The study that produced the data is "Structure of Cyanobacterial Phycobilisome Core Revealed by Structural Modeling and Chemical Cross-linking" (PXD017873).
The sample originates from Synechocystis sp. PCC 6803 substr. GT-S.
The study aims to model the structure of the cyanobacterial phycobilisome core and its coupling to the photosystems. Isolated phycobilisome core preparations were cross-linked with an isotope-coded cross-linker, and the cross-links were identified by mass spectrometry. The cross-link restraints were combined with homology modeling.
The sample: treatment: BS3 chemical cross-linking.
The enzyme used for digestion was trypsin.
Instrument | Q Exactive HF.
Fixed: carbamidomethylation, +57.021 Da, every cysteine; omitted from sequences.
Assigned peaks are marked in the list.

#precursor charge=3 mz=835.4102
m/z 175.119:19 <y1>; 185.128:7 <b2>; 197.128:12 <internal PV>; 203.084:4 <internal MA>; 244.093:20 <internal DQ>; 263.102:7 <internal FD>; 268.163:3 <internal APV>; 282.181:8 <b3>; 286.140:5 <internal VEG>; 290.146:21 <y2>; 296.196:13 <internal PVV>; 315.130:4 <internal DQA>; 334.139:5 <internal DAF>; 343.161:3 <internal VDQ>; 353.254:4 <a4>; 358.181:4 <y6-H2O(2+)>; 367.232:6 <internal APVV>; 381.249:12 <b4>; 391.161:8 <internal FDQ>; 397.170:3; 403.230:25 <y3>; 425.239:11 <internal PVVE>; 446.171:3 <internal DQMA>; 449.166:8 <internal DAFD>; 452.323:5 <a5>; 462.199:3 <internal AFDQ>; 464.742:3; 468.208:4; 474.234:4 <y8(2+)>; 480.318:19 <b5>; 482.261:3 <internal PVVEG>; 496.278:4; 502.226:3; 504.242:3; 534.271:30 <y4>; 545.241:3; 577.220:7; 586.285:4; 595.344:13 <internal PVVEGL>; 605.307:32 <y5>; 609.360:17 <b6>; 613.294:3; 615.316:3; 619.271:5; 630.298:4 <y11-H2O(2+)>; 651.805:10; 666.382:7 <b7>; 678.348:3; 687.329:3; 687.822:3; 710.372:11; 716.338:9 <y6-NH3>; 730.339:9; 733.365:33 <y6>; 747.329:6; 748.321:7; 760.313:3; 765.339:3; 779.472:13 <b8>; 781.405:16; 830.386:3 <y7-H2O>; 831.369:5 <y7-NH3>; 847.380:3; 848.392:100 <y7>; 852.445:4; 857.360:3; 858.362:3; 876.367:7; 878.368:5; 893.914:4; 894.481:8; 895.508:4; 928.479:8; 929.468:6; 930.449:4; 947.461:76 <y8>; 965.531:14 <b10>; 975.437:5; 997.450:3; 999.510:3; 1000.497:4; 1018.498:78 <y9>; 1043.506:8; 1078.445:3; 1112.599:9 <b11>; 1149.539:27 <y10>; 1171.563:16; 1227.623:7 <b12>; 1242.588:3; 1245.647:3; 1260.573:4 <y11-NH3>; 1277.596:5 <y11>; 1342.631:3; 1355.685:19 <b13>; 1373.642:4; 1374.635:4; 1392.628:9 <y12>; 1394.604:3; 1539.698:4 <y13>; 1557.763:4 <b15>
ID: IAPVVEGLDAFDQMAVDQAMIDR, probability 0.99
Modifications: none
Theoretical neutral mass: 2503.2087 Da
Precursor mass error: +0.0 ppm
Intensity explained: 76%
Source protein: Enolase (eno, P77972)
Protein positions: 80-102
Neutral mass: 2503.209 Da
Residues whose order the peaks leave open: I1-A2, D9-A10